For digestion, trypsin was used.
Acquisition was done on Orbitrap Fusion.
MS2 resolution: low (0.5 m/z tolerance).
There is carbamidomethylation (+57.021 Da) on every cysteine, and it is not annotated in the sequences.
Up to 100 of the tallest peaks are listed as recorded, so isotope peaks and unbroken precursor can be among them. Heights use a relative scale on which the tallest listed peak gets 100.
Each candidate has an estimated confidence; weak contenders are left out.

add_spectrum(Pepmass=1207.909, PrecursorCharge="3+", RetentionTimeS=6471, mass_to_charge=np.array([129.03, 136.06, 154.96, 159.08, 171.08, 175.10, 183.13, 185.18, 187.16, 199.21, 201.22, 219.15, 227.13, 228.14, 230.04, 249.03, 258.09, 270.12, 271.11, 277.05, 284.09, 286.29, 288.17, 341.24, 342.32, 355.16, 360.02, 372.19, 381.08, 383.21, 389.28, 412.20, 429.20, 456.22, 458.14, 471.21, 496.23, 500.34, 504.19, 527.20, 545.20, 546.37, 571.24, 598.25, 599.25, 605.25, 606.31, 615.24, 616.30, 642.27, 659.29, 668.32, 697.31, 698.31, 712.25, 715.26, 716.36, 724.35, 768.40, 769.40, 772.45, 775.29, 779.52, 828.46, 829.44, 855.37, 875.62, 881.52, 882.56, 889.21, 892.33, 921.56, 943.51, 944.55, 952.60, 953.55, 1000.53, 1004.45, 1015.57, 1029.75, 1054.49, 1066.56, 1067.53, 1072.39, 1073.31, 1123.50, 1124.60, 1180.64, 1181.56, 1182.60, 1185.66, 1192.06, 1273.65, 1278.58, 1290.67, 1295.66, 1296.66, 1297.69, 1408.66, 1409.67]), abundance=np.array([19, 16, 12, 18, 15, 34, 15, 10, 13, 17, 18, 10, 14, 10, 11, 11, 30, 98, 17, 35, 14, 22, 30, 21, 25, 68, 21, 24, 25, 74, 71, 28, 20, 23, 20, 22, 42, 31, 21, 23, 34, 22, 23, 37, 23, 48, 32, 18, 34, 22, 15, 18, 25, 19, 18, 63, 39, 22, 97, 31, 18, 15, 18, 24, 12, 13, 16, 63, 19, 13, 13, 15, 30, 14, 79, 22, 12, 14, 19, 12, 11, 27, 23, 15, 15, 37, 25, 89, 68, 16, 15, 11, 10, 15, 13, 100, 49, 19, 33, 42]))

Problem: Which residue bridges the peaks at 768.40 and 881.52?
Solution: The match is leucine or isoleucine (L/I): gap 113.12, residue mass 113.08.

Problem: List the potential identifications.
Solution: AGEATDAVIDELADAM[+15.9949]EPGDIIIDGGNALYTDTIR, probability 99%

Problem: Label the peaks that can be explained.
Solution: 129.03 b2+, 136.06 imm. Y, 175.10 y1+, 230.04 a3+, 258.09 b3+, 270.12 y2-H2O+, 288.17 y2+, 372.19 y3-NH3+, 389.28 y3+, 412.20 b5-H2O+, 504.19 y4+, 527.20 b6-H2O+, 545.20 b6+, 598.25 b7-H2O+, 605.25 y5+, 616.30 b7+, 697.31 b8-H2O+, 715.26 b8+, 768.40 y6+, 769.40 y6+ isotope, 828.46 b9+, 829.44 b9+ isotope, 875.62 y16++, 881.52 y7+, 882.56 y7+ isotope, 943.51 b10+, 944.55 b10+ isotope, 952.60 y8+ or y18++, 1054.49 b11-H2O+, 1066.56 y9+, 1067.53 y9+ isotope, 1123.50 y10+, 1124.60 y10+ isotope, 1180.64 y11+, 1181.56 y11+ isotope, 1185.66 b12+, 1278.58 b26++ or y12-NH3+, 1295.66 y12+, 1296.66 y12+ isotope, 1408.66 y13+

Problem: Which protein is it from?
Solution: 6-phosphogluconate dehydrogenase, decarboxylating (gnd, A0QYE7), residues 87 to 121.

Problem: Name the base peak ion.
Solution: The ion at m/z 1295.66 is y12+, corresponding to the last 12 residues (DGGNALYTDTIR), charge 1+.

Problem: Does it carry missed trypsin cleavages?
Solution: Count: 0.

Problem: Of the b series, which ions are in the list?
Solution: b2, b3, b6, b7, b8, b9, b10 and b12.